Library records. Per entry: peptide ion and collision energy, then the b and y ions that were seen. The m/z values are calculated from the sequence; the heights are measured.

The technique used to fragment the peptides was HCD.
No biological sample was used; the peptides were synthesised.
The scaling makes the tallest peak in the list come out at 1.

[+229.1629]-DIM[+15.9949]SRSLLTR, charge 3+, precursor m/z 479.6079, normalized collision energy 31
175.119;0.030 y1
345.197;0.030 b1
389.251;0.020 y3
458.281;1.000 b2
502.335;0.010 y4
524.787;0.010 b7 2+
546.813;0.020 y9 2+
581.329;0.020 b8 2+
589.367;0.030 y5
631.852;0.020 b9 2+

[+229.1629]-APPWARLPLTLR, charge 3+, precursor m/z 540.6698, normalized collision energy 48
175.119;0.660 y1
288.203;0.060 y2
300.197;0.060 y5 2+
301.207;1.000 b1
389.251;0.090 y3
398.260;0.220 b2
454.769;0.250 b6 2+
470.309;0.020 y8 2+
502.335;0.080 y4
511.311;0.100 b7 2+
559.837;0.050 b8 2+
599.388;0.360 y5
611.875;0.050 y10 2+
616.379;0.060 b9 2+
660.401;0.120 y11 2+
666.903;0.020 b10 2+
681.392;0.110 b4
712.472;0.130 y6
723.445;0.030 b11 2+
752.429;0.040 b5

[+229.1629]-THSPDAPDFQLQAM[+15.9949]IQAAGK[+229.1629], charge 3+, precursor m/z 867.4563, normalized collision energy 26
252.671;0.020 y3 2+
331.218;0.030 b1
352.219;0.020 y5 2+
376.276;0.140 y1
384.198;0.030 b5 2+
408.761;0.030 y6 2+
419.716;0.040 b6 2+
433.297;0.890 y2
468.277;0.090 b2
482.278;0.050 y7 2+
504.334;0.900 y3
517.797;0.050 y8 2+
525.756;0.230 b8 2+
555.309;0.200 b3
575.371;0.910 y4
581.826;0.070 y9 2+
599.291;0.200 b9 2+
638.368;0.070 y10 2+
663.320;0.780 b10 2+
702.398;0.020 y11 2+
703.430;1.000 y5
719.862;0.400 b11 2+
767.389;0.250 b5
783.891;0.480 b12 2+
816.514;0.450 y6
819.410;0.590 b13 2+
838.426;0.380 b6
881.972;0.040 y14 2+
892.927;0.400 b14 2+
917.490;0.030 y15 2+
935.478;0.030 b7
949.469;0.170 b15 2+
963.549;0.210 y7
1013.499;0.100 b16 2+
1034.587;0.250 y8
1049.017;0.080 b17 2+
1050.505;0.190 b8
1084.536;0.050 b18 2+
1162.645;0.110 y9
1197.574;0.060 b9
1275.729;0.040 y10
1325.632;0.080 b10
1438.716;0.050 b11
1566.775;0.040 b12

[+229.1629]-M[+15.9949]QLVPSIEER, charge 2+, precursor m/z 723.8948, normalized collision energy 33
175.119;0.660 y1
304.162;1.000 y2
377.206;0.150 b1
433.204;0.040 y3
505.264;0.080 b2
546.288;0.020 y4
618.348;0.180 b3
633.320;0.020 y5
717.417;0.420 b4
730.373;0.530 y6
829.441;0.140 y7
901.501;0.030 b6
942.525;0.100 y8
1014.586;0.010 b7
1070.584;0.140 y9
1143.628;0.040 b8
1272.671;0.020 b9

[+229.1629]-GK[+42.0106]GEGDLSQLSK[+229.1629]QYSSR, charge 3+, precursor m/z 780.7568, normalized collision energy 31
175.119;0.150 y1
287.192;0.110 b1
322.184;0.040 b4 2+
349.183;0.050 y3
408.208;0.050 b6 2+
457.297;0.100 b2
499.285;0.040 y6 2+
542.801;0.050 y7 2+
599.343;0.090 y8 2+
640.305;0.050 y5
643.361;0.080 b4
663.372;0.060 y9 2+
706.888;0.060 y10 2+
763.430;1.000 y11 2+
815.410;0.720 b6
849.455;0.120 y13 2+
850.983;0.090 b12 2+
915.012;0.110 b13 2+
928.494;0.080 b7
942.487;0.140 y15 2+
1027.539;0.070 y16 2+
1040.060;0.060 b15 2+
1083.576;0.210 b16 2+
1084.595;0.250 y7
1143.584;0.080 b9

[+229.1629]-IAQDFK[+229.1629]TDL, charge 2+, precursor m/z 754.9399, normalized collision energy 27
343.254;0.250 b1
414.291;0.100 b2
542.350;0.050 b3
581.355;0.090 b6 2+
631.879;0.080 b7 2+
657.377;0.290 b4
689.393;1.000 b8 2+
705.434;0.030 y4
804.445;0.010 b5
852.503;0.190 y5
967.530;0.030 y6
1095.588;0.030 y7
1166.625;0.110 y8

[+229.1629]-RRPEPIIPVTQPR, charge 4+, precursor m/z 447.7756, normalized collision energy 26
175.119;0.020 y1
251.143;0.020 y4 2+
272.172;0.100 y2
289.178;0.020 b5 3+
326.873;0.160 b6 3+
349.203;0.240 y6 2+
364.568;0.240 b7 3+
384.738;0.040 b4 2+
396.919;0.180 b8 3+
400.230;0.060 y3
429.941;0.010 b9 3+
433.264;0.010 b5 2+
463.624;0.010 b10 3+
489.806;0.560 b6 2+
501.278;0.520 y4
546.348;1.000 b7 2+
594.874;0.010 b8 2+
600.346;0.100 y5
644.409;0.110 b9 2+
697.399;0.290 y6

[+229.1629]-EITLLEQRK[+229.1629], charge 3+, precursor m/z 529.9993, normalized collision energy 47
266.692;0.040 y2 2+
330.721;0.580 y3 2+
359.213;1.000 b1
376.276;0.830 y1
395.243;0.030 y4 2+
451.785;0.030 y5 2+
472.297;0.570 b2
508.327;0.050 y6 2+
532.377;0.010 y2
558.851;0.060 y7 2+
573.345;0.910 b3
606.861;0.020 b8 2+
615.393;0.090 y8 2+
660.435;0.060 y3
686.429;0.450 b4
789.478;0.030 y4
799.513;0.130 b5
902.562;0.050 y5
928.555;0.060 b6
1015.646;0.040 y6
1056.614;0.030 b7
1116.694;0.040 y7

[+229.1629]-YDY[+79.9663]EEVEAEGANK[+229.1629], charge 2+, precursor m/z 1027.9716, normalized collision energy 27
376.276;0.530 y1
393.234;0.470 b1
490.319;0.420 y2
508.260;0.940 b2
561.356;0.140 y3
618.377;1.000 y4
747.420;0.340 y5
751.290;0.140 b3
818.457;0.650 y6
880.333;0.260 b4
947.500;0.510 y7
1009.375;0.390 b5
1046.568;0.280 y8
1108.444;0.460 b6
1175.611;0.190 y9
1237.486;0.460 b7
1308.523;0.160 b8
1437.566;0.350 b9
1494.588;0.060 b10
1547.683;0.280 y11
1565.625;0.120 b11
1662.710;0.140 y12
1679.668;0.050 b12

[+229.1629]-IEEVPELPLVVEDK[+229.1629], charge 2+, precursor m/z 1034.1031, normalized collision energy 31
343.254;0.150 b1
376.276;0.340 y1
472.297;0.140 b2
491.303;0.100 y2
601.339;0.550 b3
620.345;0.090 y3
700.408;1.000 b4
719.414;0.110 y4
797.461;0.020 b5
818.482;0.070 y5
926.503;0.180 b6
1028.619;0.400 y7
1039.587;0.300 b7
1141.703;0.080 y8
1249.724;0.020 b9
1270.746;0.020 y9
1348.792;0.050 b10
1367.798;0.950 y10
1466.867;0.120 y11
1576.904;0.030 b12
1595.909;0.040 y12
1691.931;0.090 b13
1724.952;0.080 y13